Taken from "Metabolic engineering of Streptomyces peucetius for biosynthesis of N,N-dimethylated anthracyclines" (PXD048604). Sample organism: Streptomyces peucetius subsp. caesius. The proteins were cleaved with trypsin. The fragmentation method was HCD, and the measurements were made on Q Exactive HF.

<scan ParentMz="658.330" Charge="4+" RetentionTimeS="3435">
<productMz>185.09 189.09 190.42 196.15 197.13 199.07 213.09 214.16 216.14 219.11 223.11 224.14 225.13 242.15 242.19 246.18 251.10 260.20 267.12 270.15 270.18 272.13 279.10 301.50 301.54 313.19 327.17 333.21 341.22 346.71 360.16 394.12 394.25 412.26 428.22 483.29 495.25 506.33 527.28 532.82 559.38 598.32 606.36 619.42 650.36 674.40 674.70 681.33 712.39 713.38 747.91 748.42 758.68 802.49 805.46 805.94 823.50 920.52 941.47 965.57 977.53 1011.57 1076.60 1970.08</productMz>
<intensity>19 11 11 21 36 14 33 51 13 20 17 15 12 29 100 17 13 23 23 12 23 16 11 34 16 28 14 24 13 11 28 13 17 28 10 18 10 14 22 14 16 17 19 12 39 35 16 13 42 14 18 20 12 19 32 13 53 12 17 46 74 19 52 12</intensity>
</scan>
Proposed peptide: ESYDDPSKVDAPDFVYKDILSVK - 90%
Modifications: none; Molecular formula: C119H180N26O41; Theoretical neutral mass: 2629.2799 Da; Cleavages seen: 10 of 22; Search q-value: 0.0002; Order not fixed by the main ion series: E1-D10, P12-D13, V22-K23
Ion assignments:
189.09  a2
199.07  b2-18
246.18  y2
333.21  y3
483.29  y8^2+
532.82  y9^2+
559.38  y5
606.36  y10^2+
674.40  y6
712.39  y12^2+
747.91  y13^2+
748.42  y13^2+ M+1
802.49  y7
965.57  y8